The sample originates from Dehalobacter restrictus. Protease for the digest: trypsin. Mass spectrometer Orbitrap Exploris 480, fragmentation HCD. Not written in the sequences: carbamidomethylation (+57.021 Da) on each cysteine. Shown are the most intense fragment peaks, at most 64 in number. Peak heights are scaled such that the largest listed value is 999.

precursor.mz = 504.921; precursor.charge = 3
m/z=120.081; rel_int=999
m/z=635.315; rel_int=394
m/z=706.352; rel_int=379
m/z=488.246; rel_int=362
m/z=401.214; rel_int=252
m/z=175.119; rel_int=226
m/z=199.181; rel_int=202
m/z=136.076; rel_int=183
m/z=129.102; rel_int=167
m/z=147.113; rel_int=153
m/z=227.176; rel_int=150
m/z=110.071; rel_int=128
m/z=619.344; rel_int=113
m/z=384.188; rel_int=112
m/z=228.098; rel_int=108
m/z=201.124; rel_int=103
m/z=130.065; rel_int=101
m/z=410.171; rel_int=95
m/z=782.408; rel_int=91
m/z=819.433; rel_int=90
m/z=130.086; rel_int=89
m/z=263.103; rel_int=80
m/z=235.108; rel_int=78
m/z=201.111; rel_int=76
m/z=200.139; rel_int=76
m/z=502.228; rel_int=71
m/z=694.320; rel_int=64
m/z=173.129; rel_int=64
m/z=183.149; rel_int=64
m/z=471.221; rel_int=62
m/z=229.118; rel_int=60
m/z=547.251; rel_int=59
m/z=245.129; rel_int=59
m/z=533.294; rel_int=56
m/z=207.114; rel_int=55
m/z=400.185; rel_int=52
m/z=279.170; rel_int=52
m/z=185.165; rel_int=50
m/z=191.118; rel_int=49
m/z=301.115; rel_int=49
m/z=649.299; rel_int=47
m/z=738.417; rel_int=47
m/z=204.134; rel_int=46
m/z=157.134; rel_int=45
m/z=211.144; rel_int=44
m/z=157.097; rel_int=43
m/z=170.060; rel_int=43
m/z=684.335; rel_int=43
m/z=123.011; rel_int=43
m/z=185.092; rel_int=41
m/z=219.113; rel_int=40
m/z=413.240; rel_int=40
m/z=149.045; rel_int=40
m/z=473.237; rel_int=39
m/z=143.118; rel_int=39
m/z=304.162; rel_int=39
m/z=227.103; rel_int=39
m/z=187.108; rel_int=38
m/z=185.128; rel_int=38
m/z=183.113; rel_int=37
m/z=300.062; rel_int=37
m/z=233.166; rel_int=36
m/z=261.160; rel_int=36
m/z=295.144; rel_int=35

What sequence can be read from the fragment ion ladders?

The 3+ precursor ion, m/z 504.921, has neutral mass 1511.741 Da.

y ions, from the C-terminus, starting at water plus a proton (19.018):
y1 175.119: +156.101 = R
y2 304.162: +129.043 = E
y3 401.214: +97.052 = P
y4 488.246: +87.032 = S
y5 635.315: +147.069 = F
y6 706.352: +71.037 = A
y7 819.433: +113.081 = L/I
From the end of the y ladder to the whole peptide (MH+): 693.32 = a gap, not read here

Starting from a proton (1.007), the b series reads from the N-terminus:
b(n) 157.097: +156.090 = perhaps R, or G + V (order unknown)
b(n) 400.185: +243.088 = perhaps D + Q, or E + N, or G + W (order unknown)
b(n) 547.251: +147.066 = F
b(n) 694.320: +147.069 = F

What the steps support is [gap 156.090][gap 243.088]FFLAFSPER; they leave the rest open. L = Leu or Ile.

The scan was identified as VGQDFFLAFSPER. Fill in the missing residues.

Gap 156.090 -> VG (156.090)
Gap 243.088 -> QD (243.086)
Peptide mass: 1511.741 Da (calculated).

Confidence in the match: almost certain, 99%
Matched peaks: 120.081 is imm F | 129.102 is a2 | 157.097 is b2 | 157.134 is int LA-CO | 175.119 is y1 | 185.092 is int SP | 185.128 is int LA | 191.118 is int AF-CO | 201.111 is y3^2 | 207.114 is int FS-CO | 219.113 is int AF | 227.103 is int PE | 233.166 is int FL-CO | 235.108 is int FS | 261.160 is int FL | 263.103 is int DF | 295.144 is int FF | 301.115 is int GQD | 304.162 is y2 | 384.188 is y3-NH3 | 400.185 is b4 | 401.214 is y3 | 410.171 is int DFF | 471.221 is y4-NH3 | 488.246 is y4 | 547.251 is b5 | 635.315 is y5 | 694.320 is b6 | 706.352 is y6 | 819.433 is y7